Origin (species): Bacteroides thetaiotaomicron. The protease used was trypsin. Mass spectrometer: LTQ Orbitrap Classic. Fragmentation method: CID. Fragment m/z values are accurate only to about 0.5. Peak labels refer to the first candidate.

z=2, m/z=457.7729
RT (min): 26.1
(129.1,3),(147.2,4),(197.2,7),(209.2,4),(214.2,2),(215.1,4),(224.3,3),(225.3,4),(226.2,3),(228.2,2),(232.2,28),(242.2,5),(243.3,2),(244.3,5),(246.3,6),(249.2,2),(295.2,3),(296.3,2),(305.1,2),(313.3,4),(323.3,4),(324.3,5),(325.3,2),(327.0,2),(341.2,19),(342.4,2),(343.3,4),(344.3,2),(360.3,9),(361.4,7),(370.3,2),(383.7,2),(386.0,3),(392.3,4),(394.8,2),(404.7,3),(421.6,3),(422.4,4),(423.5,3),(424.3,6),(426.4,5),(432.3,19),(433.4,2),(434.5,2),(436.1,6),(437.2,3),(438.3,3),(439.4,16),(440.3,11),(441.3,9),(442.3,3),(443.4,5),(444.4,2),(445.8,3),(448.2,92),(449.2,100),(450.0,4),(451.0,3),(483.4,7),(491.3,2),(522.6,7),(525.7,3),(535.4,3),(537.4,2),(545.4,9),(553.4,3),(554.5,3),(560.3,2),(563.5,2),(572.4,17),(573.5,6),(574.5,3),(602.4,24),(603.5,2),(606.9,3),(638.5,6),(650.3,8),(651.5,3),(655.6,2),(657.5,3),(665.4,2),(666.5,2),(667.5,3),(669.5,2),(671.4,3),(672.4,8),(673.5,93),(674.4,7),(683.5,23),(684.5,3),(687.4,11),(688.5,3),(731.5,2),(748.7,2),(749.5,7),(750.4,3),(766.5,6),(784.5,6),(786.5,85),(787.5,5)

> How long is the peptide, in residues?
It contains 9 residues.

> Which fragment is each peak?
449.2 parent-H2O^2 | 673.5 y7 | 786.5 y8 | 232.2 y2 | 602.4 y6 | 683.5 b7 | 432.3 y4 | 545.4 y5 | 483.4 b5 | 674.4 y7+i | 242.2 b2 | 787.5 y8+i | 313.3 b3 | 225.3 b2-NH3 | 215.1 y2-NH3 | 684.5 b7+i | 603.5 y6+i | 433.4 y4+i | 665.4 b7-H2O | 370.3 b4

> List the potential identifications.
KLAGLAEGR
Confidence: 99%
Also possible: none

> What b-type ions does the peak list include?
b2, b3, b4, b5 and b7.